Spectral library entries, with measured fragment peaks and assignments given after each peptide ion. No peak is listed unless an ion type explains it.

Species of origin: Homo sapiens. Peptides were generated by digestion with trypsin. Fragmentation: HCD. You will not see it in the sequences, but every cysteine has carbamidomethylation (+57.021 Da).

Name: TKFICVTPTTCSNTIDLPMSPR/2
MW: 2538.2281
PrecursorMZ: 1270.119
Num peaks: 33
120.081 7 Imm-F
230.149 17 b2
272.170 13 y2
359.204 16 y3
377.217 15 b3
421.192 12 int(FIC)
462.306 4 a4
490.300 17 b4
520.257 6 int(FICV)
587.295 66 y5
650.335 12 b5
700.379 82 y6
721.404 8 a6
731.392 3 b6-H2O
749.399 33 b6
832.438 11 b7-H2O
845.403 4 y15 2+
845.904 7 y15 2+ isotope
850.445 48 b7
928.488 7 y8
1029.542 4 y9
1230.625 7 y11
1261.121 7 precursor-H2O 2+
1261.613 20 precursor-NH3 2+
1390.621 3 y12
1491.676 7 y13
1689.792 100 y15
1724.823 4 b15
1790.837 44 y16
1839.836 11 b16
1889.913 13 y17
1952.940 12 b17
2049.952 16 y18
Est. probability: 99%